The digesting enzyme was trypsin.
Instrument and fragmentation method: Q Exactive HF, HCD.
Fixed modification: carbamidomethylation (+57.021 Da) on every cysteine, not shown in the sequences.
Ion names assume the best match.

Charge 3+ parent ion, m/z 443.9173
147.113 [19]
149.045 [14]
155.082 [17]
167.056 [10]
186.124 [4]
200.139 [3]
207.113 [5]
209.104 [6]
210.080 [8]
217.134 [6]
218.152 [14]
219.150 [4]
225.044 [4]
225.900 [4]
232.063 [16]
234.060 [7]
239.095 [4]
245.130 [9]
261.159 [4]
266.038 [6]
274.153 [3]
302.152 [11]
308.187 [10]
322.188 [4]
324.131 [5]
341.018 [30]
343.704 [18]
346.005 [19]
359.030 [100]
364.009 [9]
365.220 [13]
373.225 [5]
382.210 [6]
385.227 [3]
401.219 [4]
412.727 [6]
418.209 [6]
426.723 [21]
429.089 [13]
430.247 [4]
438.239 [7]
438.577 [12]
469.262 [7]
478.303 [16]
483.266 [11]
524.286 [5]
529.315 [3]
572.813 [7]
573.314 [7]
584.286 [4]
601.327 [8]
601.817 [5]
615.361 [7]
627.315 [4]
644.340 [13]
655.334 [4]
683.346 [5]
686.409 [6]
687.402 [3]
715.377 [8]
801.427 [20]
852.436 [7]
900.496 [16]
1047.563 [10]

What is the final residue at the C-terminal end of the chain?
It is lysine (K).

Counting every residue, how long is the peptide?
It contains 12 residues.

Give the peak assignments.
[(147.113, "y1"), (155.082, "int. GP"), (186.124, "b2"), (200.139, "y2-H2O"), (207.113, "b4-NH3++"), (209.104, "int. AH"), (217.134, "int. PF-CO"), (218.152, "y2"), (245.130, "int. PF"), (261.159, "int. LF"), (302.152, "int. GPF"), (308.187, "y5++"), (322.188, "int. AHL"), (324.131, "int. DAH"), (343.704, "y6++"), (365.220, "y3"), (382.210, "y10+++"), (401.219, "y7++"), (418.209, "b8-NH3++"), (426.723, "b8++"), (430.247, "b4"), (438.239, "p-NH3+++"), (478.303, "y4"), (483.266, "b9++"), (524.286, "y9++"), (529.315, "b5"), (572.813, "y10++"), (573.314, "y10++ isotope"), (601.327, "y11++"), (615.361, "y5"), (627.315, "b6-NH3"), (644.340, "b6"), (686.409, "y6"), (715.377, "b7"), (801.427, "y7"), (852.436, "b8"), (900.496, "y8"), (1047.563, "y9")]

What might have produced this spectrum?
KGPFVDAHLFAK (0.99)